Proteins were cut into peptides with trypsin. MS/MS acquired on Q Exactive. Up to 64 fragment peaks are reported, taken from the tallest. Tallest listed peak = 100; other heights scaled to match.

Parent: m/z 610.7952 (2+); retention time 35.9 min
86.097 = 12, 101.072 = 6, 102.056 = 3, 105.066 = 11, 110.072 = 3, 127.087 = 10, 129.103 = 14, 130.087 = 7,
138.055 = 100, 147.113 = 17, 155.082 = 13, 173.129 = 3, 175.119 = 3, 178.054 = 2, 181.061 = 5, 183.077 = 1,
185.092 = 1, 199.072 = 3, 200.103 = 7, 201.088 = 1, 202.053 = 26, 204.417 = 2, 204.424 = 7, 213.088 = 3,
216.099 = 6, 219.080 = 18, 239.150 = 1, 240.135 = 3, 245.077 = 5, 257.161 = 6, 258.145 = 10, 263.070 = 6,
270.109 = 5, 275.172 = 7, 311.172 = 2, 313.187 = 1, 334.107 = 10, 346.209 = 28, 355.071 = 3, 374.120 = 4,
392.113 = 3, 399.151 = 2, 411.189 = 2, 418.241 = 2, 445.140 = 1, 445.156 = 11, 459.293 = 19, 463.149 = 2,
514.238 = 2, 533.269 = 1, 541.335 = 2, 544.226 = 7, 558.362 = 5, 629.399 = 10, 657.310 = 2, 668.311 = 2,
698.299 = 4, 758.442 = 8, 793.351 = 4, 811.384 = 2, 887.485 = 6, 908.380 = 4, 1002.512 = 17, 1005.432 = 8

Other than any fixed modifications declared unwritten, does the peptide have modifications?
Yes, list oxidation on M2.

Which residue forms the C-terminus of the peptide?
K = lysine.

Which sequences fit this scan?
* AM[Oxidation]DEEAVIAQK - 99%

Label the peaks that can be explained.
86.097 is immonium L/I | 101.072 is immonium Q | 102.056 is immonium E | 129.103 is y_1-H2O | 130.087 is y_1-NH3 | 147.113 is y_1 | 155.082 is b_2-CH4SO | 219.080 is b_2 | 257.161 is y_2-H2O | 258.145 is y_2-NH3 | 270.109 is b_3-CH4SO | 275.172 is y_2 | 313.187 is int. IAQ | 334.107 is b_3 | 346.209 is y_3 | 374.120 is int. DEE | 392.113 is int. M[Oxidation]DE | 399.151 is b_4-CH4SO | 445.140 is b_4-H2O | 445.156 is int. DEEA | 459.293 is y_4 | 463.149 is b_4 | 541.335 is y_5-NH3 | 558.362 is y_5 | 629.399 is y_6 | 698.299 is b_7-CH4SO | 758.442 is y_7 | 811.384 is b_8-CH4SO | 887.485 is y_8 | 1002.512 is y_9

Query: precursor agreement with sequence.
The theoretical value, m/z 610.7950, yields a relative error of +0.3 ppm.

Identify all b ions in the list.
b2, b3 and b4.

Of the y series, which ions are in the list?
y1, y2, y3, y4, y5, y6, y7, y8 and y9.